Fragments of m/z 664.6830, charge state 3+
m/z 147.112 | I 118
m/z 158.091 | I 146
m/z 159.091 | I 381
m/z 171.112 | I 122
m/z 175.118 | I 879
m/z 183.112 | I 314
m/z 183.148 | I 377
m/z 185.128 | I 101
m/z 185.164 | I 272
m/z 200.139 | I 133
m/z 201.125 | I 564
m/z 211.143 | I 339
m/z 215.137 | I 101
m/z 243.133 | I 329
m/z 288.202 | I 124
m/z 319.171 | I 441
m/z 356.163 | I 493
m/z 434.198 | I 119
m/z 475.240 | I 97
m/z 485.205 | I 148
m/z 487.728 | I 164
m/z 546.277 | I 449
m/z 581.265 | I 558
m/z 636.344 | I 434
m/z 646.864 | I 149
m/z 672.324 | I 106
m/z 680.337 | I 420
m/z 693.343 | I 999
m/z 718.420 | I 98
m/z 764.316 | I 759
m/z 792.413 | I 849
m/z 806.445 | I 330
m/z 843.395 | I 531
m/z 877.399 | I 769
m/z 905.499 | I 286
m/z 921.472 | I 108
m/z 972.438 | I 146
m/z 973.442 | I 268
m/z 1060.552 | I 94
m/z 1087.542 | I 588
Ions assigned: y1-NH3+ 158.09, imm. W 159.09, y1+ 175.12, int(LP-CO) 183.15, int(LP) 211.14, y3+ 475.24, b8++ 487.73, y4+ 546.28, y5+ 693.34, b6+ 764.32, y6+ 792.41, b7+ 877.40, y7+ 905.50, b9+ 1087.54
Ranked matches:
1. DFRTEDLPLIVFANWR, probability 99%
Chemical formula: C93H138N24O25 | Precursor error: +0.3 ppm | Backbone bonds with an ion: 9 of 15 | Organism: Phaeodactylum tricornutum | Stretches of unproven order: D1-D6, N14-W15

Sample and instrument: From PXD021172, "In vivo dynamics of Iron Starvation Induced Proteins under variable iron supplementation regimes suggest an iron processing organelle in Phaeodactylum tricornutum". The sample was sourced from Phaeodactylum tricornutum. The sample: material: cells. Enzymatic digestion was performed using trypsin. Which instrument? Q Exactive Plus.